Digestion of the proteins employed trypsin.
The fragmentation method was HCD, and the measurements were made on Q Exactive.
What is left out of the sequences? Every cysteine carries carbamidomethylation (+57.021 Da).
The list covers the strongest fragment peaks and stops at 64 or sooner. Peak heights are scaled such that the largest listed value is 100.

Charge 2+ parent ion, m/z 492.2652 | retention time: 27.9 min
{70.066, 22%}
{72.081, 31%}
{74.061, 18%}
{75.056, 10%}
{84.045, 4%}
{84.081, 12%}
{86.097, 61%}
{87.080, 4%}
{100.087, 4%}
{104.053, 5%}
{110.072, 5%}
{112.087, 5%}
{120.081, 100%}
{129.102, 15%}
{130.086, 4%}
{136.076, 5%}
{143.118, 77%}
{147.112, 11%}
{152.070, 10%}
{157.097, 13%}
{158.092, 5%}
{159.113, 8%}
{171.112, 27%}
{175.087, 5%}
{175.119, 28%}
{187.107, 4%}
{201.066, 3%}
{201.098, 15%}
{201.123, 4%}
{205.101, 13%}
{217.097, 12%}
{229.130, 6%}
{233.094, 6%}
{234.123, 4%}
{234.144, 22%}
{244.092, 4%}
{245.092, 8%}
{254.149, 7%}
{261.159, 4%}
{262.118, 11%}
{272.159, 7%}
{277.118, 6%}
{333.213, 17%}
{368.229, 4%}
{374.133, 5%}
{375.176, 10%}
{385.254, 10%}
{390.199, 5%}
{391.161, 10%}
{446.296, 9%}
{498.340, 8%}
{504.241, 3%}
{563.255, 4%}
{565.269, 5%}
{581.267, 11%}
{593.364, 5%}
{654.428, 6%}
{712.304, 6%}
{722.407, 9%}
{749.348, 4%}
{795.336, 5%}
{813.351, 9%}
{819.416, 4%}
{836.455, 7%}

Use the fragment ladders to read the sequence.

From precursor m/z 492.2652 and charge 2+, the neutral mass comes to 982.516 Da.

Take water plus a proton (19.018) as the start and read the y series from the C-terminus:
y1 147.112: +128.094 = K
y2 234.144: +87.032 = S
y3 333.213: +99.069 = V
y4 446.296: +113.083 = L/I
y5 593.364: +147.068 = F
y6 722.407: +129.043 = E
y7 836.455: +114.048 = N
Subtracting the last y ion from MH+: 147.07 = F

b ladder (N-terminus first), start = proton (1.007):
b2 262.118: +261.111 = maybe F + N; order not shown
b3 391.161: +129.043 = E

Peptide match FNEFIVSK; calc. mass 982.512 Da. The mass differences alone cannot distinguish L from I.

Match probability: 99%
Peak identities: 147.112: y1 | 234.144: y2 | 333.213: y3 | 446.296: y4 | 593.364: y5 | 722.407: y6 | 836.455: y7 | 262.118: b2 | 391.161: b3 | 129.102: y1-H2O | 130.086: y1-NH3 | 245.092: b2-NH3 | 374.133: b3-NH3 | 234.123: a2 | 159.113: internal VS-CO | 187.107: internal VS | 244.092: internal NE | 261.159: internal FI | 277.118: internal EF | 390.199: internal EFI | 504.241: internal NEFI | 72.081: imm V | 84.045: imm E-H2O | 84.081: imm K-NH3 | 86.097: imm L/I | 120.081: imm F